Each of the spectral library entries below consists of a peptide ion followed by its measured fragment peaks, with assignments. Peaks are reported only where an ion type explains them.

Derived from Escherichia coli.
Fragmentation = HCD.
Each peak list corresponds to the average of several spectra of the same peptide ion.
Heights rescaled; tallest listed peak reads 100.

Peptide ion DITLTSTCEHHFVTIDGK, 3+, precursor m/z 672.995
147.113 15 y1
186.124 8 y2-H2O
201.124 100 a2
204.135 34 y2
229.118 26 b2
312.155 22 b3-H2O
319.162 19 y3
330.165 15 b3
414.235 7 y4-H2O
432.245 7 y4
533.294 12 y5
737.343 12 y13 2+
779.431 10 y7
787.865 19 y14 2+
894.939 7 y16 2+
916.495 8 y8
Estimated confidence: 99%

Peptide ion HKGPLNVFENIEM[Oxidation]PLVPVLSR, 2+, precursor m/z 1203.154
84.045 18 imm(E-H2O)
84.081 14 imm(K-NH3)
86.097 100 imm(L/I)
87.056 6 imm(N)
102.056 20 imm(E)
104.053 30 imm(M)
110.072 15 imm(H)
120.081 32 imm(F)
173.129 5 internal-LS-CO
175.119 21 y1
183.113 5 internal-LS-H2O
183.150 23 internal-PL-CO
186.124 5 internal-KG
201.124 6 internal-LS
211.144 25 internal-PL
215.140 5 internal-IE-CO
243.134 5 internal-IE
244.094 5 internal-EN
245.127 6 y2-NH3
277.119 6 internal-FE
375.235 12 y3
474.305 8 y4
554.332 4 y5-NH3
560.285 4 b10-NH3 2+
568.796 18 b10 2+
571.358 81 y5
625.335 12 b11 2+
670.427 15 y6
689.862 16 b12 2+
746.426 6 b7
783.504 6 y7
880.564 26 y8
Estimated confidence: 99%

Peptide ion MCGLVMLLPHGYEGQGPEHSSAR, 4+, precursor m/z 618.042
171.113 13 internal-GL
175.119 23 y1
183.149 9 internal-LP-CO
203.121 21 internal-VM-CO
207.062 32 a2
211.144 6 internal-LP
217.136 31 internal-ML-CO
231.116 41 internal-VM
235.057 30 b2
245.131 29 internal-ML
270.181 16 internal-GLV
274.122 29 internal-CGL
292.078 54 b3
333.187 6 y3
373.190 13 internal-CGLV
377.167 27 a4
392.191 9 y7 2+
405.162 12 b4
420.221 27 y4
420.702 15 y8 2+
504.230 7 b5
504.558 28 y14 3+
513.241 8 y10 2+
536.909 30 y15 3+
557.278 27 y5
687.804 33 y13 2+
689.003 6 y19 3+
747.828 10 y14-NH3 2+
756.332 51 y14 2+
783.370 19 y7
795.856 24 y15-H2O 2+
796.355 27 y15-NH3 2+
804.860 100 y15 2+
840.397 34 y8
861.404 16 y16 2+
917.948 9 y17 2+
918.448 11 y17 2+ M+1
983.471 16 y18 2+
1025.477 22 y10
1154.513 13 y11
1374.608 35 y13
Estimated confidence: 99%

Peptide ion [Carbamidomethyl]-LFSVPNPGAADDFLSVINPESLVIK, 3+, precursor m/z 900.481
201.124 6 internal-LS
212.105 21 internal-PN
226.120 8 internal-PGA
227.105 7 internal-PE
228.136 6 internal-IN
260.199 12 y2
290.189 56 a2
296.126 7 internal-PES-H2O
297.158 7 internal-PGAA
300.194 5 internal-LSV
302.100 9 internal-ADD
314.137 8 internal-PES
318.184 33 b2
341.148 6 internal-NPE
359.268 9 y3
366.181 11 internal-PNPG
387.206 100 b3-H2O
405.217 23 b3
412.186 18 internal-PGAAD
427.220 9 internal-PESL
437.218 15 internal-PNPGA
472.354 6 y4
486.275 86 b4-H2O
504.287 14 b4
508.257 12 internal-PNPGAA
526.293 14 internal-PESLV
527.214 42 internal-PGAADD
559.383 13 y5
639.378 7 internal-PESLVI
715.386 20 b6
785.484 61 y7
940.497 10 b9
1012.612 65 y9
1111.679 18 y10
1198.715 43 y11
1311.791 9 y12
Estimated confidence: 99%

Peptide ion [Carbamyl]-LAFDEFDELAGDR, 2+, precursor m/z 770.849
120.081 50 imm(F)
129.102 52 a1
157.097 71 b1
175.119 100 y1
200.139 23 a2
228.134 94 b2
334.139 17 internal-AFD
347.167 22 y3
392.145 16 internal-FDE
418.203 25 y4
531.290 19 y5
660.332 35 y6
775.356 37 y7
922.426 44 y8
1051.465 33 y9
1166.495 57 y10
1313.564 26 y11
1384.597 21 y12
Estimated confidence: 99%